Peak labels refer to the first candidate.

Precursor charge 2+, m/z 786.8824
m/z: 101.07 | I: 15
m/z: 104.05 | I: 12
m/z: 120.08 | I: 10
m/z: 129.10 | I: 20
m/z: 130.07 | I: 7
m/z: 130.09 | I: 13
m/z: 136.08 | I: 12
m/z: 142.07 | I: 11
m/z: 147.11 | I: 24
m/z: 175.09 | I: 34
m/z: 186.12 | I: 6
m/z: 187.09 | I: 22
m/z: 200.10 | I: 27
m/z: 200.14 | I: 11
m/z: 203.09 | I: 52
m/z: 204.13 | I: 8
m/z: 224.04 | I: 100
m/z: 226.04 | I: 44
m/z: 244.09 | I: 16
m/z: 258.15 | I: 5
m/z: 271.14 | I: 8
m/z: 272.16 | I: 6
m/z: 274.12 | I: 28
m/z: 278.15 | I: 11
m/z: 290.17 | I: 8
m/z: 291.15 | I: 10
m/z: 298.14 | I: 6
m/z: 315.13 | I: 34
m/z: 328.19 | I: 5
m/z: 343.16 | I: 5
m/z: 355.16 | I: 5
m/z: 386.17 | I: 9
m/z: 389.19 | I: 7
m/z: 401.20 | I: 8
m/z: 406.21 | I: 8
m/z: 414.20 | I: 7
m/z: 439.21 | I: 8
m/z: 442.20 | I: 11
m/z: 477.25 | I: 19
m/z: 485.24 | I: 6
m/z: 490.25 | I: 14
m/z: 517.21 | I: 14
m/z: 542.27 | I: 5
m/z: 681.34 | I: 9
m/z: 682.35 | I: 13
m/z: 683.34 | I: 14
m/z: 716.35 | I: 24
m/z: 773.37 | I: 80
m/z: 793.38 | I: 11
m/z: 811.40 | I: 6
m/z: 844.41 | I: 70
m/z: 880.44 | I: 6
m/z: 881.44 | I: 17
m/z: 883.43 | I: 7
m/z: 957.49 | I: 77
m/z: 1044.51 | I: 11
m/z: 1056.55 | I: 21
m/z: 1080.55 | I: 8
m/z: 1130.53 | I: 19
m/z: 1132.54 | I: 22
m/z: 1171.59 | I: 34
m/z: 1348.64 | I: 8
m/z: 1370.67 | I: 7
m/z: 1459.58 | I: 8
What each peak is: y7+ at 773.37 | y9+ at 957.49 | y8+ at 844.41 | b2+ at 203.09 | y11+ at 1171.59 | internal AQD at 315.13 | a2+ at 175.09 | b3+ at 274.12 | internal AQ at 200.10 | y1+ at 147.11 | y6+ at 716.35 | y1-H2O+ at 129.10 | internal QD at 244.09 | imm Q at 101.07 | b5+ at 517.21 | y4+ at 490.25 | y1-NH3+ at 130.09 | imm M at 104.05 | internal AAQD at 386.17 | internal AAQ at 271.14 | y3-H2O+ at 401.20 | y2+ at 290.17 | y13+ at 1370.67 | y8-NH3++ at 414.20 | internal PEA at 298.14 | y2-H2O+ at 272.16 | internal DVL at 328.19 | internal QDV at 343.16 | internal AGPE at 355.16
Rank 1: MAAQDVLAGPEAEE(+14.02)K (prob. 85%)
Calculated monoisotopic mass: 1571.7501 Da
Matched intensity: 57%
Backbone bonds with an ion: 11 of 14
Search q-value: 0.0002
Source protein: 6-phosphogluconate dehydrogenase, NAD(+)-dependent, decarboxylating (gntZ, P12013)
Organism: Bacillus subtilis
Measured neutral mass: 1571.750 Da
Residues whose order the peaks leave open: M1-A2, P10-E11, A12-E13

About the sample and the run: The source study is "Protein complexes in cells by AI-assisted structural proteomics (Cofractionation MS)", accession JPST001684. The analysed material came from Bacillus subtilis subsp. subtilis str. 168. Cleavage enzyme: trypsin. MS instrument: Q Exactive.